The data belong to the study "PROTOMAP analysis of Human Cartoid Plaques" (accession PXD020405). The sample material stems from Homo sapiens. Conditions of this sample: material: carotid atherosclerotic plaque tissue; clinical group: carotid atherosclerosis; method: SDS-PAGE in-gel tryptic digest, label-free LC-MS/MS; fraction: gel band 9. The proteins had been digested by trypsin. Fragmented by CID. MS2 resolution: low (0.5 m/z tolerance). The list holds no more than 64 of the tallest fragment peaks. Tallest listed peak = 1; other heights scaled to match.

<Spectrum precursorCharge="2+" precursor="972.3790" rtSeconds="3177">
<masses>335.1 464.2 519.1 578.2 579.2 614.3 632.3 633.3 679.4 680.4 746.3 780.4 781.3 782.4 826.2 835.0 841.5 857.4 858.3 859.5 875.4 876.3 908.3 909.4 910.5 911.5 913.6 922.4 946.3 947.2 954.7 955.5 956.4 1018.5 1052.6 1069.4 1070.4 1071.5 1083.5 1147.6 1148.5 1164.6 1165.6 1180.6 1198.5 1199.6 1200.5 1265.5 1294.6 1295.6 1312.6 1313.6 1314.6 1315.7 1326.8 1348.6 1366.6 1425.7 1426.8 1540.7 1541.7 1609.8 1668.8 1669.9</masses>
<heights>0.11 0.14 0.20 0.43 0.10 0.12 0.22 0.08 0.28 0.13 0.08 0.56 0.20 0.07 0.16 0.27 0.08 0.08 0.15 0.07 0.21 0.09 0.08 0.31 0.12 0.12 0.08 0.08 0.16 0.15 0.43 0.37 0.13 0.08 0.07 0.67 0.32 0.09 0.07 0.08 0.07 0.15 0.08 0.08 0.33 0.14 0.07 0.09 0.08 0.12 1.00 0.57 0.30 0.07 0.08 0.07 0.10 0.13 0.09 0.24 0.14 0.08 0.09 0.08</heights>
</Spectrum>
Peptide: TC(+71.04)QDINEC(+57.02)ETTNEC(+57.02)R, 0.75
Measured neutral mass: 1942.743 Da
Marked peaks: 335.1 -> y2+, 464.2 -> y3+, 519.1 -> b4+, 578.2 -> y4+, 579.2 -> y4+ 13C, 614.3 -> b5-H2O+, 632.3 -> b5+, 633.3 -> b5+ 13C, 679.4 -> y5+, 680.4 -> y5+ 13C, 746.3 -> b6+, 780.4 -> y6+, 781.3 -> y6+ 13C, 835.0 -> y13++, 857.4 -> b7-H2O+, 858.3 -> b7-NH3+, 859.5 -> b7-NH3+ 13C, 875.4 -> b7+, 876.3 -> b7+ 13C, 909.4 -> y7+, 910.5 -> y7+ 13C, 1052.6 -> y8-NH3+, 1069.4 -> y8+, 1070.4 -> y8+ 13C, 1164.6 -> b9+, 1165.6 -> b9+ 13C, 1180.6 -> y9-H2O+, 1198.5 -> y9+, 1199.6 -> y9+ 13C, 1265.5 -> b10+, 1312.6 -> y10+, 1313.6 -> y10+ 13C, 1348.6 -> b11-H2O+, 1366.6 -> b11+, 1425.7 -> y11+, 1426.8 -> y11+ 13C, 1540.7 -> y12+, 1541.7 -> y12+ 13C, 1609.8 -> b13+, 1668.8 -> y13+, 1669.9 -> y13+ 13C